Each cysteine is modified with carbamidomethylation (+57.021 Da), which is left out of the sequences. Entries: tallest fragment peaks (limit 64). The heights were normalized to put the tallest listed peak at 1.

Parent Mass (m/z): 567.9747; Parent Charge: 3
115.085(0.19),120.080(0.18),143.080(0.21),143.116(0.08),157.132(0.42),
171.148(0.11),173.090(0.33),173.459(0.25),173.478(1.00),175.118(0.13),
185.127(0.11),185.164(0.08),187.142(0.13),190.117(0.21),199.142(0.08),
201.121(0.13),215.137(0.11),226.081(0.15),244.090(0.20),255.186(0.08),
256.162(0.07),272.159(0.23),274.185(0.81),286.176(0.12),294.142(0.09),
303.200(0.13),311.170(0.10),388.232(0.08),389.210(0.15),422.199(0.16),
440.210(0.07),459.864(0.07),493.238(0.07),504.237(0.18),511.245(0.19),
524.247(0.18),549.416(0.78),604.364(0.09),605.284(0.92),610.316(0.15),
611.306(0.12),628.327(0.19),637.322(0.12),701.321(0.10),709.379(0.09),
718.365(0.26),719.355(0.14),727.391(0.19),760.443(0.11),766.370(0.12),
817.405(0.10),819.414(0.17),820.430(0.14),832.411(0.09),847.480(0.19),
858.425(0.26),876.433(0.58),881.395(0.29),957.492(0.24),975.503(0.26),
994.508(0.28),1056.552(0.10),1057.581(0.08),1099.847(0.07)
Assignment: ENLTAVVVGTITDDVR
ID confidence: 0.99
Alternative assignments: n/a
Mods: none
Elemental formula: C72H124N20O27
Calculated monoisotopic mass: 1700.8945 Da
Backbone bonds with an ion: 11 of 15
Observed mass: 1700.902 Da
Assigned peaks:
115.085(0.19) <?>,120.080(0.18) <?>,143.080(0.21) <?>,143.116(0.08) <?>,157.132(0.42) <?>,
171.148(0.11) <int(VV-CO)>,173.090(0.33) <int(TA)>,173.459(0.25) <?>,173.478(1.00) <?>,175.118(0.13) <y1>,
185.127(0.11) <?>,185.164(0.08) <?>,187.142(0.13) <int(LT-CO)>,190.117(0.21) <?>,199.142(0.08) <int(VV)>,
201.121(0.13) <?>,215.137(0.11) <int(LT)>,226.081(0.15) <b2-H2O>,244.090(0.20) <b2>,255.186(0.08) <?>,
256.162(0.07) <int(VVG)>,272.159(0.23) <int(TAV)>,274.185(0.81) <y2>,286.176(0.12) <int(LTA)>,294.142(0.09) <y5-H2O²⁺>,
303.200(0.13) <?>,311.170(0.10) <?>,388.232(0.08) <?>,389.210(0.15) <y3>,422.199(0.16) <?>,
440.210(0.07) <b4-H2O>,459.864(0.07) <?>,493.238(0.07) <?>,504.237(0.18) <y4>,511.245(0.19) <b5-H2O>,
524.247(0.18) <?>,549.416(0.78) <?>,604.364(0.09) <?>,605.284(0.92) <y5>,610.316(0.15) <b6-H2O>,
611.306(0.12) <?>,628.327(0.19) <b6>,637.322(0.12) <?>,701.321(0.10) <?>,709.379(0.09) <b7-H2O>,
718.365(0.26) <y6>,719.355(0.14) <?>,727.391(0.19) <b7>,760.443(0.11) <?>,766.370(0.12) <?>,
817.405(0.10) <?>,819.414(0.17) <y7>,820.430(0.14) <?>,832.411(0.09) <?>,847.480(0.19) <?>,
858.425(0.26) <y8-H2O>,876.433(0.58) <y8>,881.395(0.29) <?>,957.492(0.24) <y9-H2O>,975.503(0.26) <y9>,
994.508(0.28) <?>,1056.552(0.10) <y10-H2O>,1057.581(0.08) <?>,1099.847(0.07) <?>

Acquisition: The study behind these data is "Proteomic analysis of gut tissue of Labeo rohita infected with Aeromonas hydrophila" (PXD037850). Species: Labeo rohita. The sample: material: intestine tissue; treatment: vehicle (PBS injection); time: 48 hours post infection. The protease here was trypsin. The instrument in this experiment was Orbitrap Fusion; ions were fragmented by HCD.